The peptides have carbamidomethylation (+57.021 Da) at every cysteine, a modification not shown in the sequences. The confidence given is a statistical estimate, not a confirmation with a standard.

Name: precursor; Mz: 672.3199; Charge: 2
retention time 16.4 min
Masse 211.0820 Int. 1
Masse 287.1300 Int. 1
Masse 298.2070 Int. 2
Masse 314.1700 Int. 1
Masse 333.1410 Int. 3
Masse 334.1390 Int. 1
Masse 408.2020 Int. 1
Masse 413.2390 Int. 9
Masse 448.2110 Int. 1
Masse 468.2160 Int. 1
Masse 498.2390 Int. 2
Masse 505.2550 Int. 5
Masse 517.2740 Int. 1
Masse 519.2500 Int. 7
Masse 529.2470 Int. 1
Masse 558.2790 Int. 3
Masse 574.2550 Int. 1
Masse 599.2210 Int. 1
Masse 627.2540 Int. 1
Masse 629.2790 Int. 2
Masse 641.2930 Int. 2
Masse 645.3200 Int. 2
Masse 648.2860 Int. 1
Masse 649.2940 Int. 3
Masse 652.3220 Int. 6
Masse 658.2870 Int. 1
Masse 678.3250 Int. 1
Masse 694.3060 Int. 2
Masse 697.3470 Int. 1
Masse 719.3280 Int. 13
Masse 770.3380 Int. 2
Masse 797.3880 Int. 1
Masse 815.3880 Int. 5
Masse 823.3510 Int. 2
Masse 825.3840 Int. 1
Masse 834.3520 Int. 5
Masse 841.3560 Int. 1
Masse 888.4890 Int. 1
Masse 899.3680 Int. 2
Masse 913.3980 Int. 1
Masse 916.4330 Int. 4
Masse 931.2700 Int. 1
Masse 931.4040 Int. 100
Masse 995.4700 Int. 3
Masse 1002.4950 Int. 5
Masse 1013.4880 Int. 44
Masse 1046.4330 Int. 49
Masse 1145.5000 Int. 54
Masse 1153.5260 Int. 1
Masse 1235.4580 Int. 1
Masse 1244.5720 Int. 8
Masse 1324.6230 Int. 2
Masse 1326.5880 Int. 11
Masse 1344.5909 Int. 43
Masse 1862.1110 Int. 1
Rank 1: VVVDPDAEADASR - high, 99%
PTMs: none
Chemical formula: C55H90N16O23
Calculated mass: 1342.6365 Da
Organism: Periconia digitata
Order taken from the database: D10-R13
Explained peaks: 298.2070 -> b(3); 314.1700 -> int VVD; 413.2390 -> b(4); 448.2110 -> y(4); 519.2500 -> y(5); 648.2860 -> y(6); 719.3280 -> y(7); 825.3840 -> b(8); 834.3520 -> y(8); 913.3980 -> y(9)-H2O; 931.4040 -> y(9); 1046.4330 -> y(10); 1145.5000 -> y(11); 1244.5720 -> y(12)

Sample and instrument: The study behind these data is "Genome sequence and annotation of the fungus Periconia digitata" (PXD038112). Sample from Periconia digitata. Sample conditions: strain: Y3 (CNCM I-4278); material: mycelium. Proteolysis: trypsin. Source instrument: timsTOF Pro.